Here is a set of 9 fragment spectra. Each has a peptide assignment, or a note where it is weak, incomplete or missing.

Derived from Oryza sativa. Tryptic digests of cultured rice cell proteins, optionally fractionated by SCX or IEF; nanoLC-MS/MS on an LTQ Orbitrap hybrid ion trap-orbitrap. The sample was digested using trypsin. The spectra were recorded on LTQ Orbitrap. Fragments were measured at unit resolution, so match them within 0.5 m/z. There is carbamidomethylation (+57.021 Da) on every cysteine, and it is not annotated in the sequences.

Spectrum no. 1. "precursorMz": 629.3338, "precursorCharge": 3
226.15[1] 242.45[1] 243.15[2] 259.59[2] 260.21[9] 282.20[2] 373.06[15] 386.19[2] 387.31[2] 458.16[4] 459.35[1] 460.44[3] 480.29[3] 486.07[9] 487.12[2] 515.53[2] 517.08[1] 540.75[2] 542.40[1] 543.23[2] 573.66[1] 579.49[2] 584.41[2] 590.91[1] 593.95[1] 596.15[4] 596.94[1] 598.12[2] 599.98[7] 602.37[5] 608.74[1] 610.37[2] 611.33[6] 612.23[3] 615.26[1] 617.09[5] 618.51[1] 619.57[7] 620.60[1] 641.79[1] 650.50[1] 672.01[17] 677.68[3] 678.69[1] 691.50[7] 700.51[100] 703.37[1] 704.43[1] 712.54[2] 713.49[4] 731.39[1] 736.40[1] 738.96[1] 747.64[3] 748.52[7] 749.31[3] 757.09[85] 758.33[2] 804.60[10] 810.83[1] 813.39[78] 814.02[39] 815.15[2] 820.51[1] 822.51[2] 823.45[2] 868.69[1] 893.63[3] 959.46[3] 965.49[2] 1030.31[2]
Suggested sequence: VCIIGSGPAAHTAAVYAAR as its M+1 isotope
Certainty: 90%
Other possibilities: none found
Peak assignments:
  260.21 b2
  373.06 b3
  458.16 a4
  486.07 b4
  487.12 b4 13C
  543.23 b5
  596.15 y18³⁺
  599.98 y12²⁺
  672.01 y14²⁺
  700.51 y15²⁺
  757.09 y16²⁺
  804.60 y17-H2O²⁺
  813.39 y17²⁺
  822.51 y8
  823.45 y8 13C
  893.63 y18²⁺
  959.46 y9

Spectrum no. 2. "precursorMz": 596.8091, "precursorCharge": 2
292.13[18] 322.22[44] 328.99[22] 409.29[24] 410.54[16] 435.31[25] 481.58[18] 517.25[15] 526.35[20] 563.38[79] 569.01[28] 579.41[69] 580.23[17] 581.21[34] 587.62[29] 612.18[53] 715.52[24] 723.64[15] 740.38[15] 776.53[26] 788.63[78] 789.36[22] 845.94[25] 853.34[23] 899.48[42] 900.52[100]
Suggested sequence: not identified

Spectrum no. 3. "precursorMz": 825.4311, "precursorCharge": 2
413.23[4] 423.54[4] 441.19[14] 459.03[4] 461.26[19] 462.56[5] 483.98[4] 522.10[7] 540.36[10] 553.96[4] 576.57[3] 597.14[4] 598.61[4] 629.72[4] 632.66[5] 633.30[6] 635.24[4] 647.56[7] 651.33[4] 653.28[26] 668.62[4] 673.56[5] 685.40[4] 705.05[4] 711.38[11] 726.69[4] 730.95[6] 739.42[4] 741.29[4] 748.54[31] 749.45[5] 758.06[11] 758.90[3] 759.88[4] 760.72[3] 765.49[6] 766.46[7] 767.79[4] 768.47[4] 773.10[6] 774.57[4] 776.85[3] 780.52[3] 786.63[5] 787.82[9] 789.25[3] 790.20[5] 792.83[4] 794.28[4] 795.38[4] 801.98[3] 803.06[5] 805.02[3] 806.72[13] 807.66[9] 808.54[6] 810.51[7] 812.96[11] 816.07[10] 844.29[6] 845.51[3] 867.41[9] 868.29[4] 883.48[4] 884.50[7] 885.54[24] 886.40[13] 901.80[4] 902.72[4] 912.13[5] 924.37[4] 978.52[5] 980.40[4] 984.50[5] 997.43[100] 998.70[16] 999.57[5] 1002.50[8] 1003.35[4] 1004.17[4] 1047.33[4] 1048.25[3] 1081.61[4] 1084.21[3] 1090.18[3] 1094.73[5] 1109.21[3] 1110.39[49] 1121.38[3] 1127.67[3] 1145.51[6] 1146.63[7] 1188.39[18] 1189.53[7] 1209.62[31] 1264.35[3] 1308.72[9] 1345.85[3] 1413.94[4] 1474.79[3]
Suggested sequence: none found

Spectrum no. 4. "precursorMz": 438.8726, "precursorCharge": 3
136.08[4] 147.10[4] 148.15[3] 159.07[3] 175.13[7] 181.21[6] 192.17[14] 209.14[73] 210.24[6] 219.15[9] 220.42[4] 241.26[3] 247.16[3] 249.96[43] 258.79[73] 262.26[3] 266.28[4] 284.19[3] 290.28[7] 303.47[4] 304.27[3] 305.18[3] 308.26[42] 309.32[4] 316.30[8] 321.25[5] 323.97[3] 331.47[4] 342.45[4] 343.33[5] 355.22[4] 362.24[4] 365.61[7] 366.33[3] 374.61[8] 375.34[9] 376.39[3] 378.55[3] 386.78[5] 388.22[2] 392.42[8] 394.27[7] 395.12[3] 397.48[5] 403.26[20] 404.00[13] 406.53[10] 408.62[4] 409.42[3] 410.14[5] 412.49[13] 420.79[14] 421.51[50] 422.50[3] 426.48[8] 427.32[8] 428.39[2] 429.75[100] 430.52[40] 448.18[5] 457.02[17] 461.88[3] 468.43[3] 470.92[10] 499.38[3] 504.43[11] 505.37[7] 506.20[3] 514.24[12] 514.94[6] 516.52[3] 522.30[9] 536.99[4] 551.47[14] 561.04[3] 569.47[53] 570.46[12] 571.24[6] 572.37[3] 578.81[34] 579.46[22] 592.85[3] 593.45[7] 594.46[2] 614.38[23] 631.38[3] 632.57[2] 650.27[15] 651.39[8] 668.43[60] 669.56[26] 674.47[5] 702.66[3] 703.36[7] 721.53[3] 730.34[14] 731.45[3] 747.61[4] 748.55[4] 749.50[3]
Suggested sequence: SAEDRDHEISR
Certainty: 99%
Other possibilities: none found
Peak assignments:
  159.07 b2
  175.13 y1
  375.34 y3
  376.39 y3 13C
  403.26 b4
  406.53 b7²⁺
  457.02 y7²⁺
  470.92 b8²⁺
  504.43 y4
  514.24 y8²⁺
  578.81 y9²⁺
  614.38 y10²⁺

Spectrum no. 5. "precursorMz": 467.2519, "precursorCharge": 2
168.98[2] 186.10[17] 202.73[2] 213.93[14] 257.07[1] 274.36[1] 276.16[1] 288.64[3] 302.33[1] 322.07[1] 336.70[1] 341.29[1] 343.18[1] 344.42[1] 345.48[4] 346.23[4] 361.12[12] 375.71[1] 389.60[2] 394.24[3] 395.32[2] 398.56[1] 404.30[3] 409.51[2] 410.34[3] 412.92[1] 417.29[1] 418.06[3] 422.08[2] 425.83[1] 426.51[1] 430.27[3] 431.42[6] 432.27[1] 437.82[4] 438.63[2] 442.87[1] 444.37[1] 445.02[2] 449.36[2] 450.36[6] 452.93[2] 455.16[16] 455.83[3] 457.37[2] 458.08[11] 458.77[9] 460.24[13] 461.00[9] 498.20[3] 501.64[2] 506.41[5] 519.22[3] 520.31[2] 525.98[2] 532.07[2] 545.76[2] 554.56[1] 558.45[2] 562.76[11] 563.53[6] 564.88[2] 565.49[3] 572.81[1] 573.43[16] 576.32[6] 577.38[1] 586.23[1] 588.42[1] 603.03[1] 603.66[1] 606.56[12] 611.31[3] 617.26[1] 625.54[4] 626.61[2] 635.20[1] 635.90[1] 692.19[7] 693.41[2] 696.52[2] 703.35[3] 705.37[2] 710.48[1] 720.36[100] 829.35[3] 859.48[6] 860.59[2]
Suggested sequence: NVFLNGNR
Certainty: 85%
Other possibilities: none found
Peak assignments:
  186.10 a2
  213.93 b2
  346.23 y3
  361.12 b3
  410.34 y7²⁺
  458.08 precursor-H2O²⁺
  460.24 y4
  573.43 y5
  703.35 y6-NH3
  720.36 y6

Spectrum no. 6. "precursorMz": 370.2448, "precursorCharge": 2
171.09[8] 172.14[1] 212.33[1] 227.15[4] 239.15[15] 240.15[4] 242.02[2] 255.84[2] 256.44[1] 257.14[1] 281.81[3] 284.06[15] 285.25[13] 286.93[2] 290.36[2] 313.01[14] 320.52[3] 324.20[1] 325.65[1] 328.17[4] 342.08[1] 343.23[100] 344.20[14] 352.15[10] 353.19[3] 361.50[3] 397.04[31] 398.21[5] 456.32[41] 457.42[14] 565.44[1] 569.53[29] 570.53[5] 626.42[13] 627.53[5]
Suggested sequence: LGLLPAR
Certainty: 85%
Other possibilities: none found
Peak assignments:
  171.09 b2
  284.06 b3
  343.23 y3
  456.32 y4
  457.42 y4 13C
  565.44 b6
  569.53 y5
  570.53 y5 13C
  626.42 y6
  627.53 y6 13C

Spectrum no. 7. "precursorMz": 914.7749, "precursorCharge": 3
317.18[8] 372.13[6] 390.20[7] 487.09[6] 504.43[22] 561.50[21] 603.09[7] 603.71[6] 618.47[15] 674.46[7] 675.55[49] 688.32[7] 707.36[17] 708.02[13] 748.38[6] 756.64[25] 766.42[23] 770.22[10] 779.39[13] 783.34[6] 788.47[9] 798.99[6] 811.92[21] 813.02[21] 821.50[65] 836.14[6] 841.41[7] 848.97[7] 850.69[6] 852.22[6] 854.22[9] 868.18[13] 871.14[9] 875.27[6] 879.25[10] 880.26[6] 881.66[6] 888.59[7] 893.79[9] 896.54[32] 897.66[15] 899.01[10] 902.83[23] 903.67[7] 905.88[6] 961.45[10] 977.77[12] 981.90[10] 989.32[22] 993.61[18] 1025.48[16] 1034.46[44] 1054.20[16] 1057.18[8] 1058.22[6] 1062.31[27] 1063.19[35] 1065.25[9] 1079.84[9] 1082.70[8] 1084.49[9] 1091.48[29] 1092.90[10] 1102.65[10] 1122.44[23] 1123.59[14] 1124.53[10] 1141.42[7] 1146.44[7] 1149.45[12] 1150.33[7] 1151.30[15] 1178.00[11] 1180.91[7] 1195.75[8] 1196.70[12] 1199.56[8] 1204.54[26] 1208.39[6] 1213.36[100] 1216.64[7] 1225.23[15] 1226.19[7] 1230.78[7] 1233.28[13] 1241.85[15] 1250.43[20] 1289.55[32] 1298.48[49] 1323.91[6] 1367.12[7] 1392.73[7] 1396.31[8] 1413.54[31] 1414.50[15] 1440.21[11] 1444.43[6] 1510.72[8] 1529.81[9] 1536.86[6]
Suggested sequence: DNSLKPDDYEGGTFTISNLGGPFGIK
Certainty: 90%
Other possibilities: DNSLKPEDYEGGTFTVSNLGGPFGIK (confidence 5%)
The evidence is split between these peptides.
Peak assignments (best match):
  317.18 b3 or y3
  561.50 y5
  618.47 y6
  675.55 y7
  788.47 y8
  902.83 y9
  903.67 y9 13C
  1034.46 b19²⁺
  1054.20 b20-H2O²⁺
  1063.19 b20²⁺
  1082.70 b21-H2O²⁺
  1091.48 b21²⁺
  1102.65 y11
  1213.36 b23²⁺ or y23²⁺
  1216.64 b11-H2O
  1233.28 b24-H2O²⁺
  1298.48 b25²⁺
  1392.73 b13

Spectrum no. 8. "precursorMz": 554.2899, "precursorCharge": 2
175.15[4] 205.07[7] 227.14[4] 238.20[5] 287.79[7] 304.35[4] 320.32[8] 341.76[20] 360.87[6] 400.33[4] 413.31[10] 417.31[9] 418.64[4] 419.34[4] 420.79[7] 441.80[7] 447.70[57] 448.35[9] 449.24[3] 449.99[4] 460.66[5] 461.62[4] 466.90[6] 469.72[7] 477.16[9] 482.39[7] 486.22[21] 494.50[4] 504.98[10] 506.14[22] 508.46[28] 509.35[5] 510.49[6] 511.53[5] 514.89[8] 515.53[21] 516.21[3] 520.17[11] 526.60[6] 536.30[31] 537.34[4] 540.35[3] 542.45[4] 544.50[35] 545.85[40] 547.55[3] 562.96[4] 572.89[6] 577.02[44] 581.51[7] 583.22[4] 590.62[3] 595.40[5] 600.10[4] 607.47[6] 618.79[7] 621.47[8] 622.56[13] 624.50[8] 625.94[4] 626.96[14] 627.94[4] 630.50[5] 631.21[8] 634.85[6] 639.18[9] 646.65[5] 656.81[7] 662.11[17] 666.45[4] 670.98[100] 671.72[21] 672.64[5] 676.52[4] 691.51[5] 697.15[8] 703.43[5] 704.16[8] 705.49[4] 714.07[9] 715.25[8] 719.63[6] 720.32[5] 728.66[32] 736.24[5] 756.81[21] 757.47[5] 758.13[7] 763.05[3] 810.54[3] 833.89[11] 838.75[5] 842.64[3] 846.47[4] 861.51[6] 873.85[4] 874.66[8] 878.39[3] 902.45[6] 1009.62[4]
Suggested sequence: none found

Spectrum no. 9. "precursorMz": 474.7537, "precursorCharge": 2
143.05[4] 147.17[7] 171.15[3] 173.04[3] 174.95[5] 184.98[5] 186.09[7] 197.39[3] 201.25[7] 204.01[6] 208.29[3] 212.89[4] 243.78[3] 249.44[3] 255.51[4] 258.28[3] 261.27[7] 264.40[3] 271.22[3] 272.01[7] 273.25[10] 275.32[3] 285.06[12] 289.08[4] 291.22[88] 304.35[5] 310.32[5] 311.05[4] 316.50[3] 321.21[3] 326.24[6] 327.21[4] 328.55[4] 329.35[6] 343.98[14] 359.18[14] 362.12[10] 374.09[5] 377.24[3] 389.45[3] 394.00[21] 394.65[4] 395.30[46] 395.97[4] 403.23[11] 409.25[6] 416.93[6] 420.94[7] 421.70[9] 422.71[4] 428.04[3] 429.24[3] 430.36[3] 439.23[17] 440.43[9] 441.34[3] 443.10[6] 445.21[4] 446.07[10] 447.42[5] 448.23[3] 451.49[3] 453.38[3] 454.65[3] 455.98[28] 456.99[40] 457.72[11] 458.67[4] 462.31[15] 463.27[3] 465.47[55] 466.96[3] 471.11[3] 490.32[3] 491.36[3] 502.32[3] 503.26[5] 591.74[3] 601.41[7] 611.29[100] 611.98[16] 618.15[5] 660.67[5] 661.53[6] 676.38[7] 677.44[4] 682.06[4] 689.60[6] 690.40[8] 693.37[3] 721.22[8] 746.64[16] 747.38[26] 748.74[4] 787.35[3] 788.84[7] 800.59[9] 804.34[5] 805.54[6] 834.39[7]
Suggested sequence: unidentified